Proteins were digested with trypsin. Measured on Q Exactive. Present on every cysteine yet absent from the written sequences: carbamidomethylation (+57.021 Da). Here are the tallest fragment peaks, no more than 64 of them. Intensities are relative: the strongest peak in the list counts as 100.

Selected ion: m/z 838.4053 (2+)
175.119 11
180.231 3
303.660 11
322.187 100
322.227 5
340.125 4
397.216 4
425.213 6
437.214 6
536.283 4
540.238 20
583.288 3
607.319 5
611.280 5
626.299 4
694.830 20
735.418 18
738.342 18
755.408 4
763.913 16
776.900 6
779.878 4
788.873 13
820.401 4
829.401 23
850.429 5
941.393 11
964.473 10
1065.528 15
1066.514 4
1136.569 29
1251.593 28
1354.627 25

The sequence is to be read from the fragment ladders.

From precursor m/z 838.4053 and charge 2+, the neutral mass comes to 1674.796 Da.

y series | from C-terminus | start H2O + H+ (19.018):
y1 175.119: +156.101 = R
y2 322.187: +147.068 = F
y3 437.214: +115.027 = D
y4 536.283: +99.069 = V
y5 607.319: +71.036 = A
y6 735.418: +128.099 = K
y7 850.429: +115.011 = D
y8 964.473: +114.044 = N
y9 1065.528: +101.055 = T
y10 1136.569: +71.041 = A
y11 1251.593: +115.024 = D
From the end of the y ladder to the whole peptide (MH+): 424.21 = unidentified residues

The b ladder begins at 1.007 (a proton) and is read from the N-terminus:
b ion 425.213: +424.206 = unidentified residues
b ion 540.238: +115.025 = D
b ion 611.280: +71.042 = A
b ion 941.393: +330.113 = unidentified residues
b ion 1354.627: +413.234 = unidentified residues
Gap between the last b ion and the whole peptide (MH+, less water): 303.17 = tentatively F + R, order unknown

What the steps support is [424.206 Da]DATNDKAVDFR; they leave the rest open.

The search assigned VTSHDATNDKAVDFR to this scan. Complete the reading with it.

424.206 = VTSH (calculated 424.207)
Total: 1674.796 Da calculated, 1674.796 Da from the precursor.

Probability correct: 99%
Ion assignments:
mz,ion
175.119,y1
322.187,y2
340.125,internal SHD
397.216,a4
425.213,b4
437.214,y3
536.283,y4
540.238,b5
607.319,y5
611.280,b6
626.299,y11^2
694.830,y12^2
735.418,y6
738.342,y13^2
779.878,y14-H2O^2
788.873,y14^2
829.401,precursor-H2O^2
850.429,y7
941.393,b9
964.473,y8
1065.528,y9
1136.569,y10
1251.593,y11
1354.627,b13